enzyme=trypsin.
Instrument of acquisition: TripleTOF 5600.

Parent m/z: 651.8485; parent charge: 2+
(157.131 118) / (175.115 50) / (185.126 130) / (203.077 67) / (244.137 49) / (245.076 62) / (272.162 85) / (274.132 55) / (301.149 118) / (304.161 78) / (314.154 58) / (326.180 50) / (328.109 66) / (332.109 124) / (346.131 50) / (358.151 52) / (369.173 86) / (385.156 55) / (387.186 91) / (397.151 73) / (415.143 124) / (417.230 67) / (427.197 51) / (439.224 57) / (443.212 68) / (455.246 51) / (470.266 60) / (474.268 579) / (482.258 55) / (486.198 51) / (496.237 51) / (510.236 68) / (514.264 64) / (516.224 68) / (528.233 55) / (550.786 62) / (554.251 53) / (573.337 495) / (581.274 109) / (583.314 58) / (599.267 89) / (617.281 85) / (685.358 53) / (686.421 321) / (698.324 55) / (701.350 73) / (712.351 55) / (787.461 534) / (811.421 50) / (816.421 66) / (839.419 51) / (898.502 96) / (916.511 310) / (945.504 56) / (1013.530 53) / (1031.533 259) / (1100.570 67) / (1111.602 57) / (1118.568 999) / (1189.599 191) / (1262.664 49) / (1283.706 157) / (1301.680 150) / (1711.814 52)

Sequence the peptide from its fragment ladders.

The precursor at m/z 651.8485 with charge 2+ has a neutral mass of 1301.682 Da.

In the y series, reading runs from the C-terminus and begins at water plus a proton (19.018):
y1 175.115: +156.097 = R
y2 304.161: +129.046 = E
y4 474.268: +170.107 = a gap that fits A + V, or G + L/I (order open)
y5 573.337: +99.069 = V
y6 686.421: +113.084 = L/I
y7 787.461: +101.040 = T
y8 916.511: +129.050 = E
y9 1031.533: +115.022 = D
y10 1118.568: +87.035 = S
y11 1189.599: +71.031 = A
What remains between the final y ion and the whole peptide (MH+)? 113.09 = L/I

With a proton (1.007) as the starting point, the b ladder from the N-terminus reads:
b2 185.126: +184.119 = a gap that fits A + L/I (order open)
b3 272.162: +87.036 = S
b4 387.186: +115.024 = D
b5 516.224: +129.038 = E
b6 617.281: +101.057 = T

What the steps support is LASDETLV<gap 170.107>ER; they leave the rest open. L is written for L/I.

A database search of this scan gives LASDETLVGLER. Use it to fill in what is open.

- GL: calculated 170.106, observed 170.107
Its calculated mass is 1301.683 Da, and the precursor gives 1301.682.

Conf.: 0.99
Marked peaks: a2 157.131 | y1 175.115 | b2 185.126 | internal DE 245.076 | b3 272.162 | y2 304.161 | internal SDE 332.109 | b4-H2O 369.173 | b4 387.186 | y4 474.268 | b5 516.224 | y10-H2O^2+ 550.786 | y5 573.337 | b6-H2O 599.267 | b6 617.281 | y6 686.421 | b7-H2O 712.351 | y7 787.461 | b8-H2O 811.421 | y8-H2O 898.502 | y8 916.511 | y9-H2O 1013.530 | y9 1031.533 | y10-H2O 1100.570 | y10 1118.568 | y11 1189.599